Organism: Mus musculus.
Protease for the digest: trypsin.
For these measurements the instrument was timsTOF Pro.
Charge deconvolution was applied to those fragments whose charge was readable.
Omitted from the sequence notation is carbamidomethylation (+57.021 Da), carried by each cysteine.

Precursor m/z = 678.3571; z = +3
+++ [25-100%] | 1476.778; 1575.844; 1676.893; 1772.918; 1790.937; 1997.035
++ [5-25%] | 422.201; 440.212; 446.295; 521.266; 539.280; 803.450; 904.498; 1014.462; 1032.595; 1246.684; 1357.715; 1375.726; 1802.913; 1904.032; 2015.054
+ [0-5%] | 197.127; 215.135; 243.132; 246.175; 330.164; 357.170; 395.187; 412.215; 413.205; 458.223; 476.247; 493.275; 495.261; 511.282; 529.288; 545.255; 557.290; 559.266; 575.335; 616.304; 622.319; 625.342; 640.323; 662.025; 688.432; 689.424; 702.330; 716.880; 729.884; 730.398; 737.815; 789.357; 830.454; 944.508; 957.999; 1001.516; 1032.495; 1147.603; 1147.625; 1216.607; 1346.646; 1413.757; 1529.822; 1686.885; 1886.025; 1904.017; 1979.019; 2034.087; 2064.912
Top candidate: ELNTVTEVDKTDLESLVK
Conf.: secure, 99%
Elemental formula: C87H149N21O34
Calculated mass: 2032.0576 Da
Explained intensity: 74%
Backbone bonds with an ion: 13 of 17
From protein: Prominin-1 (Prom1, O54990)
Species: Mus musculus
What each peak is: 1476.778 y13, 1790.937 y16, 1575.844 y14, 1676.893 y15, 1772.918 y16-H2O, 1375.726 y12, 1246.684 y11, 440.212 b4-H2O, 904.498 y8, 803.450 y7, 539.280 b5-H2O, 1357.715 y12-H2O, 1032.595 y9, 446.295 y4, 1147.625 y10, 1886.025 y17-H2O, 640.323 b6-H2O, 458.223 b4, 575.335 y5, 557.290 b5, 243.132 b2, 215.135 a2, 1904.017 y17, 330.164 VTE internal